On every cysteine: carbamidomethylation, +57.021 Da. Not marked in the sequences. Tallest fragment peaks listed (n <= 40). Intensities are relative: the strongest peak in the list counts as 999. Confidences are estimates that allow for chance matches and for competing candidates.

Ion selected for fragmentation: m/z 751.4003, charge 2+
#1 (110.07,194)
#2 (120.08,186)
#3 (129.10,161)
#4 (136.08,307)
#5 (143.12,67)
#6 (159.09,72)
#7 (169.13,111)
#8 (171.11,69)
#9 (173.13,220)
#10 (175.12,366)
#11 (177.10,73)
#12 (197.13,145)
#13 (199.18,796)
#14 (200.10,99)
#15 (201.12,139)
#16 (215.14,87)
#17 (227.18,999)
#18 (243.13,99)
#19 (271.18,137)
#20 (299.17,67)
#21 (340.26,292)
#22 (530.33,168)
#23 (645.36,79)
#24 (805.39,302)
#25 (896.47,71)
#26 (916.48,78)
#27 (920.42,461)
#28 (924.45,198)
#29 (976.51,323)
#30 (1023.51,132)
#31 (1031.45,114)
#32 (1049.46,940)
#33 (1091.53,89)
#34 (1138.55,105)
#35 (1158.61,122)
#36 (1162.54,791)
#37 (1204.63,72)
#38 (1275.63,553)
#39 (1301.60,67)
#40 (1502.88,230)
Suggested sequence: LLLLEDCDELIR, probability 0.99
Formula: C65H112N16O22S | Cleavages seen: 8 of 11 | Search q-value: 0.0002 | Species: Streptomyces rimosus | Neutral mass: 1500.786 Da | Residues whose order the peaks leave open: E9-I11
Peak annotations:
mz,ion
227.18,b2
1049.46,y8
199.18,a2
1162.54,y9
1275.63,y10
920.42,y7
175.12,y1
805.39,y6
340.26,b3
530.33,y4
271.18,y2-NH3
1031.45,y8-H2O
243.13,LE internal
215.14,LE-CO internal
645.36,y5

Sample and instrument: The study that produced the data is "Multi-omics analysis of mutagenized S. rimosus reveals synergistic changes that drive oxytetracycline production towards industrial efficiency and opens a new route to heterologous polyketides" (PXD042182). The sample was taken from Streptomyces rimosus subsp. rimosus. Conditions of this sample: material: cells. Protein digestion was performed with trypsin. For these measurements the instrument was Q Exactive HF. Where isotope peaks gave a fragment's charge, it was converted to its singly charged m/z.